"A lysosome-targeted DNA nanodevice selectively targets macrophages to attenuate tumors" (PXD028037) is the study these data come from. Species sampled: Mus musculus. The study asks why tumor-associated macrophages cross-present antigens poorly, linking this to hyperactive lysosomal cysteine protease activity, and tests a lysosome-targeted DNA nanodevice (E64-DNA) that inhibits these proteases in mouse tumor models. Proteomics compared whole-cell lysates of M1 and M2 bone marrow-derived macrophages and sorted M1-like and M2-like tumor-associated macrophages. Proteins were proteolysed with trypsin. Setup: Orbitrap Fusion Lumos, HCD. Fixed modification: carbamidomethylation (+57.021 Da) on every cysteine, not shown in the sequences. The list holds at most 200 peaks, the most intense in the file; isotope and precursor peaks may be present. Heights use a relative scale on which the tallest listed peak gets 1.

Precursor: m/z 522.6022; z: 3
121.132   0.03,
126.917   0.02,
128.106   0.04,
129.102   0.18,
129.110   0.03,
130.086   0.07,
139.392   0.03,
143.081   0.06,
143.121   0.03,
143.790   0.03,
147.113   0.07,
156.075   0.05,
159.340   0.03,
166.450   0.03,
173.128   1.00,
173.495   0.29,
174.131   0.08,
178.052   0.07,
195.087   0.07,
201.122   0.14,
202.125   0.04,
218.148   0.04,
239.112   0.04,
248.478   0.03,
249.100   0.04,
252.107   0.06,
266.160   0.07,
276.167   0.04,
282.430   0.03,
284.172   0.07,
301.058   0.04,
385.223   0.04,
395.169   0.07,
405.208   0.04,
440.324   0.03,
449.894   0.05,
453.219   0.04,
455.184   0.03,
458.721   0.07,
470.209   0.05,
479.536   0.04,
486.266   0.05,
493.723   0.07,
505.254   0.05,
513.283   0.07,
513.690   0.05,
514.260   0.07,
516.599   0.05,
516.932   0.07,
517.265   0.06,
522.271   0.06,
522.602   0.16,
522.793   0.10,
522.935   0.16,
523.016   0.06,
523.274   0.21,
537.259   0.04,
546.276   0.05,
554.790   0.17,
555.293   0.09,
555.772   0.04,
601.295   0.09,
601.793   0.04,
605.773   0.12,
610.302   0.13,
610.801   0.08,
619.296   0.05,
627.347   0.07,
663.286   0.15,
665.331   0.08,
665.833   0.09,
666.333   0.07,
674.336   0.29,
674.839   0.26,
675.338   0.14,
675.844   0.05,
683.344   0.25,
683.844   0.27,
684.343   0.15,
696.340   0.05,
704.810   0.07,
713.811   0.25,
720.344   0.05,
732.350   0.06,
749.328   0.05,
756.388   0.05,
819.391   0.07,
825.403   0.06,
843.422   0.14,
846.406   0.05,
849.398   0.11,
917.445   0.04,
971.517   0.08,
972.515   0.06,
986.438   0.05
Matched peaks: y(1)-H2O at 129.102, y(1)-NH3 at 130.086, y(1) at 147.113, a(2) at 173.128, a(2) 13C at 174.131, b(2) at 201.122, b(2) 13C at 202.125, int TH at 239.112, y(2)-H2O at 266.160, y(2) at 284.172, y(3) at 385.223, int EQH at 395.169, y(8)²⁺ at 486.266, y(4) at 514.260, precursor-H2O³⁺ at 516.599, precursor-NH3³⁺ at 516.932, precursor-NH3³⁺ 13C at 517.265, precursor³⁺ at 522.602, precursor³⁺ 13C at 522.935, y(9)-NH3²⁺ at 546.276, y(9)²⁺ at 554.790, y(9)²⁺ 13C at 555.293, y(10)-NH3²⁺ at 610.302, y(10)-NH3²⁺ 13C at 610.801, y(5) at 627.347, y(11)-H2O²⁺ at 674.336, y(11)-H2O²⁺ 13C at 674.839, y(11)-H2O²⁺ 13C2 at 675.338, y(11)-H2O²⁺ 13C3 at 675.844, y(11)²⁺ at 683.344, y(11)²⁺ 13C at 683.844, y(11)²⁺ 13C2 at 684.343, y(6) at 756.388, y(7)-H2O at 825.403, y(7) at 843.422, y(8) at 971.517, y(8) 13C at 972.515
Proposed peptide: SIEQHKSEIETHK 0.99
Modified residues: none
Chemical formula: C66H108N20O24
Theoretical neutral mass: 1564.7845 Da
Cleavages seen: 10 of 12
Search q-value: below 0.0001
Protein match: Interferon-induced very large GTPase 1 (Gvin1, Q80SU7)
Species: Mus musculus
Observed mass: 1564.785 Da
Residues the ladder does not order: S1-I2, E3-Q4